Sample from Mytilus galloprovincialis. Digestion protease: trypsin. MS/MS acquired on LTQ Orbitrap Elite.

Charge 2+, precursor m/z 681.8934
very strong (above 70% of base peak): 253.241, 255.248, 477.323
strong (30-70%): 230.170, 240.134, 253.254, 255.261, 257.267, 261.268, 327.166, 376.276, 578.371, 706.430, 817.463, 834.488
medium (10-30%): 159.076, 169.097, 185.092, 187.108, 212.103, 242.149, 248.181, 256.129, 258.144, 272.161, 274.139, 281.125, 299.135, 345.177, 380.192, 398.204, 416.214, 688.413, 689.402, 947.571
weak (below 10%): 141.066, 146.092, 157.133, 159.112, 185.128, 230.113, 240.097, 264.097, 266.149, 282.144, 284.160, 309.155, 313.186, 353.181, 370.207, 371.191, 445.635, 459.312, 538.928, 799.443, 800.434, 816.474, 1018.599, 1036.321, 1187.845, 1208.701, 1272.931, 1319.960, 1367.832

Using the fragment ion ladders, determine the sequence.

Neutral precursor mass: 1361.772 Da, from m/z 681.8934 at charge 2+.

y-ion ladder, read starting at the C-terminus, from H2O plus a proton (19.018):
y1 376.276: +357.258 = K(+229.16)
y2 477.323: +101.047 = T
y3 578.371: +101.048 = T
y4 706.430: +128.059 = Q
y5 834.488: +128.058 = Q
y6 947.571: +113.083 = L/I
Gap from the last y ion to MH+: 415.21 = an unresolved gap

b ions: N-terminus first, starting mass one proton (1.007):
b2 159.076: +158.069 = possibly A + S, or G + T
b3 258.144: +99.068 = V
b4 345.177: +87.033 = S
b5 416.214: +71.037 = A

Reading, N- to C-terminus: [158.069]VSALQQTTK[TMT6plex] (unresolved stretches are given as masses). I and L are not distinguished.

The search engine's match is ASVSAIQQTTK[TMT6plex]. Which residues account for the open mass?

158.069: AS, 158.069 by calculation
Whole peptide: calculated 1361.772 Da, measured 1361.772.

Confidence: 99%
Fragment annotation:
m/z 376.276: y1 +K[TMT6plex]
m/z 477.323: y2 +T
m/z 578.371: y3 +T
m/z 706.430: y4 +Q
m/z 834.488: y5 +Q
m/z 947.571: y6 +I
m/z 159.076: b2 +AS
m/z 258.144: b3 +V
m/z 345.177: b4 +S
m/z 416.214: b5 +A
m/z 459.312: y2-18
m/z 688.413: y4-18
m/z 689.402: y4-17
m/z 816.474: y5-18
m/z 817.463: y5-17
m/z 141.066: b2-18
m/z 240.134: b3-18
m/z 327.166: b4-18
m/z 398.204: b5-18
m/z 157.133: internal AI-28
m/z 159.112: internal SV-28
m/z 169.097: internal SV-18
m/z 185.128: internal AI
m/z 187.108: internal SV
m/z 212.103: internal QT-18
m/z 230.113: internal QT
m/z 242.149: internal IQ
m/z 256.129: internal SVS-18
m/z 272.161: internal SAI
m/z 274.139: internal SVS
m/z 313.186: internal AIQ
m/z 370.207: internal IQQ
m/z 230.170: cleaved tag